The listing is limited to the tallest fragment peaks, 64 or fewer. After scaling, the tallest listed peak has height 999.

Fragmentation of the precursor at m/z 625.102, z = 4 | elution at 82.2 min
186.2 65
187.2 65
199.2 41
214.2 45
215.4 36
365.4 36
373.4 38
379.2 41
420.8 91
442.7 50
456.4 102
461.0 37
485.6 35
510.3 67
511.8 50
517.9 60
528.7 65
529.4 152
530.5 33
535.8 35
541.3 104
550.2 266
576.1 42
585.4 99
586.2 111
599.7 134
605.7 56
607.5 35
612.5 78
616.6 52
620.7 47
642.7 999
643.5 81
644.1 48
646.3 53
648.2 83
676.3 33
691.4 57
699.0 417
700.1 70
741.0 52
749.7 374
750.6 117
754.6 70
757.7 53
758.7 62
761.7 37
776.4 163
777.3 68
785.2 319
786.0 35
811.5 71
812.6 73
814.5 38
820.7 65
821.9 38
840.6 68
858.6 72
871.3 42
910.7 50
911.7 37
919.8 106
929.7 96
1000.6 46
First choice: KGETLIDTAATLNAMRPDIIVVR
Probability: 99%
Alternatives: none
Modifications: none
Elemental formula: C108H189N31O34S
Intensity explained: 58%
Backbone bonds with an ion: 11 of 22
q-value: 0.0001
Precursor neutral mass: 2496.379 Da
Labelled peaks:
* 373.4 = y_3
* 599.7 = y_5
* 550.2 = y_9^2+
* 585.4 = y_10^2+
* 699.0 = y_12^2+
* 749.7 = y_13^2+
* 785.2 = y_14^2+
* 820.7 = y_15^2+
* 871.3 = y_16^2+
* 186.2 = b_2
* 529.4 = b_5
* 858.6 = b_8
* 929.7 = b_9
* 1000.6 = b_10
* 919.8 = y_17-H2O^2+
* 840.6 = b_8-H2O
* 642.7 = y_11^2+ or b_6
* 776.4 = y_14-H2O^2+ or y_14-NH3^2+
* 530.5 = b_5 isotope

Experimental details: The sample was taken from Methylorubrum extorquens PA1. Sample conditions: strain: PA1; material: bacterial cells. Proteins were digested with trypsin. Fragment spectra were generated by HCD and measured on Orbitrap Fusion. Fragment m/z values are accurate only to about 0.5.